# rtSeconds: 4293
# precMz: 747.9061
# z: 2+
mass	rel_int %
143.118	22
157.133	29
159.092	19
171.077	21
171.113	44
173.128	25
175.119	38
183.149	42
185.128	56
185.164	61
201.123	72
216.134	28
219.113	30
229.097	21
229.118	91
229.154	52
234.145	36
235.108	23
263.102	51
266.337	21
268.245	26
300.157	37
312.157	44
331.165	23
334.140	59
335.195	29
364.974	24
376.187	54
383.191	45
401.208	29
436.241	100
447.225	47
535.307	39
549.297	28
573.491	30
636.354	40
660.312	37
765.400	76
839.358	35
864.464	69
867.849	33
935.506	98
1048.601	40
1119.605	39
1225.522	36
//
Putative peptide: LDFALAVETVTTSK
P(correct): 99%
Chemical formula: C67H111N15O23
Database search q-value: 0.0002
Protein match: ATP citrate synthase (MMYC01_202379, A0A175W850)
Location: 554-567
Protein's organism: Madurella mycetomatis
Order not shown by the fragments: L1-D2, S13-K14
Ion assignments:
  143.118 internal AV-CO
  157.133 internal AL-CO
  171.113 internal AV
  185.128 internal AL
  201.123 a2
  216.134 y2-H2O
  219.113 internal FA
  229.118 b2
  234.145 y2
  235.108 internal DF-CO
  263.102 internal DF
  300.157 internal AVE
  334.140 internal DFA
  335.195 y3
  376.187 b3
  436.241 y4
  447.225 b4
  535.307 y5
  636.354 y6
  765.400 y7
  864.464 y8
  935.506 y9
  1048.601 y10
  1119.605 y11

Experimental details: Derived from Madurella mycetomatis. The sample: strain: MM55; material: mycelia; treatment: iron limitation; time: 7 days; medium: iron-deplete yeast nitrogen base with glucose and glutamine, pH 6.5; extract: SDS lysate, FASP tryptic digest. Cleaved with trypsin. The peptide ions were fragmented by HCD; the mass spectrometer was Q Exactive.